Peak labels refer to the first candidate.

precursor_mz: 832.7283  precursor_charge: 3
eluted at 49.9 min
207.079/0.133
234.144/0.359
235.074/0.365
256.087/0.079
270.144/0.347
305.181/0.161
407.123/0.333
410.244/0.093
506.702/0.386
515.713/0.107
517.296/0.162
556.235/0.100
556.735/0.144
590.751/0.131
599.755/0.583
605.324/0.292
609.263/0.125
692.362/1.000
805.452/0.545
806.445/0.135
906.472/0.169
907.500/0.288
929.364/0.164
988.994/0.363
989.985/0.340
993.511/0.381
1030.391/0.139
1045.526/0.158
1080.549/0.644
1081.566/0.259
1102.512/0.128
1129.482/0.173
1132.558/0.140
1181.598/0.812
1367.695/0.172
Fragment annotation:
234.144 y2 +SK
305.181 y3 +A
235.074 b2 +M(+15.99)S
407.123 b4 +GD
207.079 a2
Suggested sequence: M(+15.99)SGDFSDNVSVSVTSSTISSSVASK selected as M+1 (low)
Measured neutral mass: 2495.163 Da (M+1 peak)

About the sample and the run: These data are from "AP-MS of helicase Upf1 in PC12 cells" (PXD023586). Biological source: Rattus norvegicus. Affinity purification mass spectrometry identified proteins co-immunoprecipitating with the RNA helicase Upf1 in rat PC12 cells, to find partners with endonuclease activity involved in 3' UTR cleavage of axonal transcripts. Each run holds a Upf1 IP (heavy 18O) mixed with a control IgG IP (light 16O). Cells were naive or NGF-differentiated, with three biological IP replicates and two injections each. Upf1 or IgG immunoprecipitation, on-bead then in-solution trypsin digestion, 18O/16O labelling (Upf1 heavy, IgG light), mixing, SCX StageTip; nanoLC C18 60-min gradient, Q Exactive positive mode, Top-12 DDA. Conditions of this sample: strain: PC12; material: cells; treatment: none (naive); extract: immunoprecipitate, on-bead tryptic digest; mixed pair: Upf1 IP (heavy 18O) and IgG control IP (light 16O). Protease for the digest: trypsin. For these measurements the instrument was Q Exactive and fragmentation was done by HCD.